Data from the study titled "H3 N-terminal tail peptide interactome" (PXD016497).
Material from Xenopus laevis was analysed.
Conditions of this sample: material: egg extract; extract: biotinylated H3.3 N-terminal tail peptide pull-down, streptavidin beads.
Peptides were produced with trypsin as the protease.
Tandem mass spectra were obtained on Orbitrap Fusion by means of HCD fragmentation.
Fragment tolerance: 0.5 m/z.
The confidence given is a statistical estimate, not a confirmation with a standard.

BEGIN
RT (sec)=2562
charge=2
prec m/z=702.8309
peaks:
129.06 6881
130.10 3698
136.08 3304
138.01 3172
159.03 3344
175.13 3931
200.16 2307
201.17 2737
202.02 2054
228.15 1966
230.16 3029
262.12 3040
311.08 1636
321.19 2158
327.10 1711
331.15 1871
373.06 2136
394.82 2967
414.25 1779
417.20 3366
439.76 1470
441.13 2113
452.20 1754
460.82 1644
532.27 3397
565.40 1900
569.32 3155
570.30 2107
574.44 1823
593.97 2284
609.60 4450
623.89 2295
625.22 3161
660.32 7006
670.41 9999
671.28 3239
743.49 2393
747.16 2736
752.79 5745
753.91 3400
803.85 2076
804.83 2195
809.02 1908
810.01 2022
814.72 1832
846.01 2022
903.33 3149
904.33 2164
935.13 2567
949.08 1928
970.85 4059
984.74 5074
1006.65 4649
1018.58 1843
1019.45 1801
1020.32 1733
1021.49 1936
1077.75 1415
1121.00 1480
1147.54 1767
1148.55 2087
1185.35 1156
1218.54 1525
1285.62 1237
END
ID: WAEDGWKDLER - confident
Modified residues: none
Error: +0.2 ppm
Share of listed intensity explained: 22%
Bonds covered: 8 of 10
Labelled peaks: 175.13 [y1], 230.16 [a2], 331.15 [y5++], 417.20 [y3], 452.20 [y7++], 532.27 [y4], 565.40 [y9-H2O++], 574.44 [y9++], 660.32 [y5], 903.33 [y7], 904.33 [y7 isotope], 1018.58 [y8], 1147.54 [y9], 1218.54 [y10]